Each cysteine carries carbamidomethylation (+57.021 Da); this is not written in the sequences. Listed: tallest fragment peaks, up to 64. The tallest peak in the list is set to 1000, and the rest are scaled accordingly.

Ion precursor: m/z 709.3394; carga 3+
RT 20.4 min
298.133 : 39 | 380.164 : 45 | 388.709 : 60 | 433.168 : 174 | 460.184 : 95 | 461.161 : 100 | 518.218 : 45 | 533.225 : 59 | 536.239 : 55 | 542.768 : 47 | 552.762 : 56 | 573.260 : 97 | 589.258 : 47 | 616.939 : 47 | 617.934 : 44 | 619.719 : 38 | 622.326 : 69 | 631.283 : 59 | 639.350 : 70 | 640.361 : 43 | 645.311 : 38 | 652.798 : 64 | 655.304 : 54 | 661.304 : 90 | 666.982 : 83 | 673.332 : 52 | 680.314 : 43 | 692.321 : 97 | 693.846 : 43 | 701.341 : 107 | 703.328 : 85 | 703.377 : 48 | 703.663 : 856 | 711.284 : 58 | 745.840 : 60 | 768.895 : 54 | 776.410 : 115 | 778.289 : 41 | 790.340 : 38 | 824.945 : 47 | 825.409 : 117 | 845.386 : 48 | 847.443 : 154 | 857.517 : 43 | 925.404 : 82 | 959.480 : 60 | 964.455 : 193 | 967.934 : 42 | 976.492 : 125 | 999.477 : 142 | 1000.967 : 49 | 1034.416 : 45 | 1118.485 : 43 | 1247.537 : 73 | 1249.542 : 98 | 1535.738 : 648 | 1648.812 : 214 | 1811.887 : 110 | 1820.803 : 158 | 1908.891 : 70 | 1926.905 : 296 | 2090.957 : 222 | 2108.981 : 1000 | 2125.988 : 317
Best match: QADYIGKDCVEAHQNHLK - 99%
Modifications: only the fixed ones
Calculated monoisotopic mass: 2125.0011 Da
Precursor mass error: -2.2 ppm
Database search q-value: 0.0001
Peak assignments:
298.133 : 39 <?> | 380.164 : 45 <internal-HQN> | 388.709 : 60 <y6²⁺> | 433.168 : 174 <?> | 460.184 : 95 <b4-H2O> | 461.161 : 100 <b4-NH3> | 518.218 : 45 <?> | 533.225 : 59 <?> | 536.239 : 55 <?> | 542.768 : 47 <?> | 552.762 : 56 <?> | 573.260 : 97 <b5-H2O> | 589.258 : 47 <?> | 616.939 : 47 <?> | 617.934 : 44 <?> | 619.719 : 38 <?> | 622.326 : 69 <y5-NH3> | 631.283 : 59 <b11-H2O²⁺> | 639.350 : 70 <y5> | 640.361 : 43 <?> | 645.311 : 38 <?> | 652.798 : 64 <?> | 655.304 : 54 <?> | 661.304 : 90 <?> | 666.982 : 83 <?> | 673.332 : 52 <?> | 680.314 : 43 <?> | 692.321 : 97 <?> | 693.846 : 43 <?> | 701.341 : 107 <?> | 703.328 : 85 <parent-H2O³⁺> | 703.377 : 48 <?> | 703.663 : 856 <parent-NH3³⁺> | 711.284 : 58 <?> | 745.840 : 60 <?> | 768.895 : 54 <?> | 776.410 : 115 <y6> | 778.289 : 41 <?> | 790.340 : 38 <?> | 824.945 : 47 <?> | 825.409 : 117 <?> | 845.386 : 48 <?> | 847.443 : 154 <y7> | 857.517 : 43 <?> | 925.404 : 82 <b16-NH3²⁺> | 959.480 : 60 <y8-NH3> | 964.455 : 193 <?> | 967.934 : 42 <?> | 976.492 : 125 <y8> | 999.477 : 142 <y17²⁺> | 1000.967 : 49 <?> | 1034.416 : 45 <b9-NH3> | 1118.485 : 43 <?> | 1247.537 : 73 <?> | 1249.542 : 98 <?> | 1535.738 : 648 <y13> | 1648.812 : 214 <y14> | 1811.887 : 110 <y15> | 1820.803 : 158 <?> | 1908.891 : 70 <y16-H2O> | 1926.905 : 296 <y16> | 2090.957 : 222 <?> | 2108.981 : 1000 <?> | 2125.988 : 317 <parent>

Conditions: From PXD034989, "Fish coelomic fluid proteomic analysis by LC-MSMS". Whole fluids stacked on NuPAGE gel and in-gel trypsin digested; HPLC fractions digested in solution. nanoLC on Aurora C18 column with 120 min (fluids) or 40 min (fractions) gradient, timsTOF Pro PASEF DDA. Proteins were digested with trypsin. Acquisition instrument: timsTOF Pro.